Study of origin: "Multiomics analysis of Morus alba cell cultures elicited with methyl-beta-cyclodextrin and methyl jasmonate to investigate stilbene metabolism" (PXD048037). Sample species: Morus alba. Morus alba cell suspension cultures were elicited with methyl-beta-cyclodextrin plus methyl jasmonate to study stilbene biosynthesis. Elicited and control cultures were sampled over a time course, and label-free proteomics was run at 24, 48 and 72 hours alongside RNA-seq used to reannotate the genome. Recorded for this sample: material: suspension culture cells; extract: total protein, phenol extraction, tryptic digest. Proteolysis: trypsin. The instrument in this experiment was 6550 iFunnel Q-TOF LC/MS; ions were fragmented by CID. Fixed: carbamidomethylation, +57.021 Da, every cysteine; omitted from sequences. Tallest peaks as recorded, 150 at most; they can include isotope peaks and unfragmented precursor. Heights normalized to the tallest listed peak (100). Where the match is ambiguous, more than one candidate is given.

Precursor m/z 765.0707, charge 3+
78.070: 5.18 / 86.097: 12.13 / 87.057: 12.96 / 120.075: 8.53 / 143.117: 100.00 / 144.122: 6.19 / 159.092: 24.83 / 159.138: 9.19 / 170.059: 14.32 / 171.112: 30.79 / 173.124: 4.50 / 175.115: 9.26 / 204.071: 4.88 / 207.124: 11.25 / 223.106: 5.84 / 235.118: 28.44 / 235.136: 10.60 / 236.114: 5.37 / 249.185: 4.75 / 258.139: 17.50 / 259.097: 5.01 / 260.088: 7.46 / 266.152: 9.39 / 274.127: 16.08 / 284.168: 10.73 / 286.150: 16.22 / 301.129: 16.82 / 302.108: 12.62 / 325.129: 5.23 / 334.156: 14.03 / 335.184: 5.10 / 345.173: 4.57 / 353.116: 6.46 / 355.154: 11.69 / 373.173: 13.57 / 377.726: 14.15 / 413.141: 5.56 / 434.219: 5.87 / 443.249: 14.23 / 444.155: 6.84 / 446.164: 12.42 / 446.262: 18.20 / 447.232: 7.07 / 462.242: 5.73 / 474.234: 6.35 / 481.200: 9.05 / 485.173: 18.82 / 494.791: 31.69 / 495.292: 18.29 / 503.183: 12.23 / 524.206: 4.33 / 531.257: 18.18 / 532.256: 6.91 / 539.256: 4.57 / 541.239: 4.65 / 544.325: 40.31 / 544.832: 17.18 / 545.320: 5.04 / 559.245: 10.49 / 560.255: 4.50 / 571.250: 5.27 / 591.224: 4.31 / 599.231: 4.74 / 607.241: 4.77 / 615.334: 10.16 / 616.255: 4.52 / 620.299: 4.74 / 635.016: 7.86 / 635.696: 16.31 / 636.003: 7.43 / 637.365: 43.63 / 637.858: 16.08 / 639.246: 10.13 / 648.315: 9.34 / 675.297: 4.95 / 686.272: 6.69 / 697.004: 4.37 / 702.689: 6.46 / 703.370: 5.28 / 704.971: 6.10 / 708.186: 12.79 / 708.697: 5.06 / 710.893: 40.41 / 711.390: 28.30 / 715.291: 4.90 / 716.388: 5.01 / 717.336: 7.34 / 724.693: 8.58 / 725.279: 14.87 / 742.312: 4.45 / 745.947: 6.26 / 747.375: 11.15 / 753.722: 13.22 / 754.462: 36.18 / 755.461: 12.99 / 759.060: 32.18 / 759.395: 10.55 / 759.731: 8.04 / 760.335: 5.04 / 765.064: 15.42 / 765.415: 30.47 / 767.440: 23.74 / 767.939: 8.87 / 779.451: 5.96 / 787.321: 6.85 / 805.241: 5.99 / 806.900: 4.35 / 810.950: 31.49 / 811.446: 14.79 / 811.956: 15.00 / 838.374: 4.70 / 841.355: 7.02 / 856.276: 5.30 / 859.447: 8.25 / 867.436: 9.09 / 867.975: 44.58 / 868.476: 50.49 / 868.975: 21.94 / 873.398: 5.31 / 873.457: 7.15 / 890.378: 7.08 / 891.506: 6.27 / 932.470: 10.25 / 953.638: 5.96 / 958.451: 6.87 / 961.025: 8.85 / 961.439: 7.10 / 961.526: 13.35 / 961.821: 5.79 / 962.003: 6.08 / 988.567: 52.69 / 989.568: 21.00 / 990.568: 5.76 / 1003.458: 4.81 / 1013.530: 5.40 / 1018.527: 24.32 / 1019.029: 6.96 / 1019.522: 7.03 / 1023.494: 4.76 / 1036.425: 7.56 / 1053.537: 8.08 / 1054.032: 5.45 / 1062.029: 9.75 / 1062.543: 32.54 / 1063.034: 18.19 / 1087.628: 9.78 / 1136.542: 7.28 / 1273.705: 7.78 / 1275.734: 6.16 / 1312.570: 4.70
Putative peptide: GISDWNSLFWVPHPGGAAILR [99%]
Modified residues: none
Chemical formula: C108H157N29O27
Precursor mass error: +4.3 ppm
Explained intensity: 61%
Bond coverage: 13 of 20
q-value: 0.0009
Termini: one end was not made by the enzyme
Order not fixed by the main ion series: G1-I2, P14-L20
Peak identities:
86.097,imm(L/I)
87.057,imm(N)
143.117,a2
144.122,a2 M+1
159.092,imm(W)
171.112,b2
175.115,y1
207.124,int. PH-CO
235.118,int. PH
258.139,b3
301.129,int. WN
334.156,int. FW
345.173,a4
355.154,b4-H2O
373.173,b4
377.726,y8²⁺
446.262,y9²⁺
494.791,y10²⁺
495.292,y10²⁺ M+1
503.183,int. SDWN
531.257,a5
532.256,a5 M+1
541.239,b5-H2O
544.325,y11²⁺
544.832,y11²⁺ M+1
559.245,b5
637.365,y12²⁺
710.893,y13²⁺
711.390,y13²⁺ M+1
742.312,b7-H2O
754.462,y8
755.461,y8 M+1
759.060,precursor-H2O³⁺
759.395,precursor-H2O³⁺ M+1
759.731,precursor-H2O³⁺ M+2
760.335,b7
765.064,precursor³⁺
767.440,y14²⁺
767.939,y14²⁺ M+1
810.950,y15²⁺
811.446,y15²⁺ M+1
859.447,y16-NH3²⁺
867.975,y16²⁺
868.476,y16²⁺ M+1
868.975,y16²⁺ M+2
873.398,b8
891.506,y9
961.025,y17²⁺
961.526,y17²⁺ M+1
988.567,y10
989.568,y10 M+1
990.568,y10 M+2
1003.458,b9-NH3
1018.527,y18²⁺
1019.029,y18²⁺ M+1
1019.522,y18²⁺ M+2
1053.537,y19-NH3²⁺
1054.032,y19-NH3²⁺ M+1
1062.029,y19²⁺
1087.628,y11
1273.705,y12